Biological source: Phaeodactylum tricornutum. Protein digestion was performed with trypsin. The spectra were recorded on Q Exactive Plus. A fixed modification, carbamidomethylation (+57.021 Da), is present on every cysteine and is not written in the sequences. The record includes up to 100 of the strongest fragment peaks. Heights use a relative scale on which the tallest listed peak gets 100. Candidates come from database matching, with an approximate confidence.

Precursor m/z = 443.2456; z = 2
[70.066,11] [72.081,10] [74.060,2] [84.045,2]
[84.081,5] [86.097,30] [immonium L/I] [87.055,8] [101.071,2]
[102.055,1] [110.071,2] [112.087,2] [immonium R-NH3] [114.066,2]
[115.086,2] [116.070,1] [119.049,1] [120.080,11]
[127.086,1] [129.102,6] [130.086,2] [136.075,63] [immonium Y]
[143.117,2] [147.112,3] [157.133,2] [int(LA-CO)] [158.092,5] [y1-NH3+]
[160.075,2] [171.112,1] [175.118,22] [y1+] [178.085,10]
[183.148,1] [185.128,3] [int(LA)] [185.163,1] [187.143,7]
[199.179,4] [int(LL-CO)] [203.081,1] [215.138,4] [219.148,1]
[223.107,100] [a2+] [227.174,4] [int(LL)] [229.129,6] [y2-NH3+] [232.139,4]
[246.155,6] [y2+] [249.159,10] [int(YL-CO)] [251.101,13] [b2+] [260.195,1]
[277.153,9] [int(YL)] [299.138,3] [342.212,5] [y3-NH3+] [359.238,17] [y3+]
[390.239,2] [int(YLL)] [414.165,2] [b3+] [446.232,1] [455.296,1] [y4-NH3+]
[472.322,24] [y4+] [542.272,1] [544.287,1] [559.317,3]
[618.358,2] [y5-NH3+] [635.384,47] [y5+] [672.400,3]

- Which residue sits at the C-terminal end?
  Arginine, written R.

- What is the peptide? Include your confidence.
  {"SYYLLAR": 0.99}